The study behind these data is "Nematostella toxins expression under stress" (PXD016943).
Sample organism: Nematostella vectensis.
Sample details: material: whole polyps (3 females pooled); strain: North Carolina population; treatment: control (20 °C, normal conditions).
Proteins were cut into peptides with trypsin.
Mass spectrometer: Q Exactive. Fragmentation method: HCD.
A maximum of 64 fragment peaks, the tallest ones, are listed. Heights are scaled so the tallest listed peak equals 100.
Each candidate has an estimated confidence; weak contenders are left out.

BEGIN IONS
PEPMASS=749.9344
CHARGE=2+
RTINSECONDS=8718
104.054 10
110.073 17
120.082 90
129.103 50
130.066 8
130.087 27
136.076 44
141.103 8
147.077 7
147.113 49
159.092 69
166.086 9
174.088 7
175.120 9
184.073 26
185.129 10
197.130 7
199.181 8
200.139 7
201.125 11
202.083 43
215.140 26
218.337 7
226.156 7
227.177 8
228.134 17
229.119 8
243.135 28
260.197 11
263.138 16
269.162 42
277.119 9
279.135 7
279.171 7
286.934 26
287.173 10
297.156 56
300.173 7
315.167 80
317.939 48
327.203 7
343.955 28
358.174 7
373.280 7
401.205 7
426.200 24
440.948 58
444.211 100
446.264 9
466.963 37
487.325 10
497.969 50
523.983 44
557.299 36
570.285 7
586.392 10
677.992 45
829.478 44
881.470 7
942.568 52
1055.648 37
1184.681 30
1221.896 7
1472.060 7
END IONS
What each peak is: 175.120: y1 +R, 829.478: y7, 942.568: y8 +L, 1055.648: y9 +I, 1184.681: y10 +E, 315.167: b3 +(carb)-ISA, 444.211: b4 +E, 557.299: b5 +I, 297.156: b3-H2O, 426.200: b4-H2O, 129.103: a1, 287.173: a3, 401.205: int(SAEI)
Peptide: (carb)-ISAEILEELVLAR - 30%